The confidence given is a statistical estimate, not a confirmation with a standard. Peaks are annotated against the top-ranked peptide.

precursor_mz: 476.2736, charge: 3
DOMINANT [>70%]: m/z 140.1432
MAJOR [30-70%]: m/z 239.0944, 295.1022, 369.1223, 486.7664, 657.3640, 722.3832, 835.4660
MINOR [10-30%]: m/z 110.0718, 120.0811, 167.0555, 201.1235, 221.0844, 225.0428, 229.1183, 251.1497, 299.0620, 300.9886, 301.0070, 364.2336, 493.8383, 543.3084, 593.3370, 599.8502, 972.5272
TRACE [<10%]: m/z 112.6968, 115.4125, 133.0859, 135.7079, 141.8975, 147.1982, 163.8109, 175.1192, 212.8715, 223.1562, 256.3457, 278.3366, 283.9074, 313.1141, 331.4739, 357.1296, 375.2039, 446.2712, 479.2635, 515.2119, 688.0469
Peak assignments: 175.1192 y1 +R, 446.2712 y3 +AK[Lactyl], 593.3370 y4 +F, 722.3832 y5 +E, 835.4660 y6 +L, 972.5272 y7 +H, 486.7664 y7++, 543.3084 y8++ +L, 599.8502 y9++ +I, 657.3640 y10++ +D, 229.1183 b2 +ID, 201.1235 a2, 223.1562 int. LH-CO, 251.1497 int. LH, 364.2336 int. ILH, 479.2635 int. DILH, 110.0718 imm. H, 120.0811 imm. F
ID: IDILHLEFAK[Lactyl]R (good, 85%)
Mods: lactylation on K10
Formula: C66H107N17O18
Theoretical neutral mass: 1425.7980 Da
Precursor error: +0.7 ppm
Explained intensity: 49%
Cleavages seen: 9 of 10
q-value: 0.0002

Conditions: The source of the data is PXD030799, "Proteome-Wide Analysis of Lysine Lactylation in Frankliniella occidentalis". The sample is from Frankliniella sp. BIOUG14947-G11. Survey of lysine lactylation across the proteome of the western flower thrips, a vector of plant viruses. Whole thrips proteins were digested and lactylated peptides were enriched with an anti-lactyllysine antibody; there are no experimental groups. The sample: material: whole insect; extract: anti-lactyllysine immunoaffinity enrichment. The peptides come from proteins digested with trypsin. Precursors were fragmented using HCD; instrument: Q Exactive HF.